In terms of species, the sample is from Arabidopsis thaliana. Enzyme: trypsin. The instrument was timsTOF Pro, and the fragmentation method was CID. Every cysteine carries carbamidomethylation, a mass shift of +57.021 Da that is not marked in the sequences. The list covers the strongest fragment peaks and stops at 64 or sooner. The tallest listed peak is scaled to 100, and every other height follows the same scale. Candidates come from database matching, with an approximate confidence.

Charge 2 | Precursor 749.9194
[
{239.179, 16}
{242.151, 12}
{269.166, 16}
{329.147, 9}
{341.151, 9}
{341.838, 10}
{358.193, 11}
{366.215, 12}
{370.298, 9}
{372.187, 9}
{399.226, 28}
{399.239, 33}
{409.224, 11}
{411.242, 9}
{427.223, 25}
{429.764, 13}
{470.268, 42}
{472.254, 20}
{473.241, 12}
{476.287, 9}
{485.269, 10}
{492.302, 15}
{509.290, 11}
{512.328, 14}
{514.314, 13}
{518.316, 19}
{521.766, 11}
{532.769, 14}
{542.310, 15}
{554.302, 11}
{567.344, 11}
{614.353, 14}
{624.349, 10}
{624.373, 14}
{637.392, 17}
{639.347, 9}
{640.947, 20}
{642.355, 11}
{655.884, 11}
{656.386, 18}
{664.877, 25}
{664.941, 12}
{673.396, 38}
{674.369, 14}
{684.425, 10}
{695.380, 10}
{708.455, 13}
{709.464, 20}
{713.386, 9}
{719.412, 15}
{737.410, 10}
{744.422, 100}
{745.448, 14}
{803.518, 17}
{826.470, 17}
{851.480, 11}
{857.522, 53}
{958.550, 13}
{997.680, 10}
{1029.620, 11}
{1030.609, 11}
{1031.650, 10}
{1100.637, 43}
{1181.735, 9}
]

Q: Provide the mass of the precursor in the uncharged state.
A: Neutral mass = 2 × (m/z − 1.00728) = 1497.824 Da.

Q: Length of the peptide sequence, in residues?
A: Its length is 15 residues.

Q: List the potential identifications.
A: AVLDAATIAGLHPLH
P(correct): 0.99

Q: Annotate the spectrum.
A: [(242.151, "int. IAG"), (269.166, "y(2)"), (366.215, "y(3)"), (399.226, "b(4)"), (470.268, "b(5)"), (485.269, "y(4)-H2O"), (614.353, "a(7)"), (624.349, "b(7)-H2O"), (642.355, "b(7)"), (664.877, "y(13) 2+"), (673.396, "y(6)"), (737.410, "b(8)-H2O"), (744.422, "y(7)"), (826.470, "b(9)"), (857.522, "y(8)"), (958.550, "y(9)"), (1100.637, "y(11)")]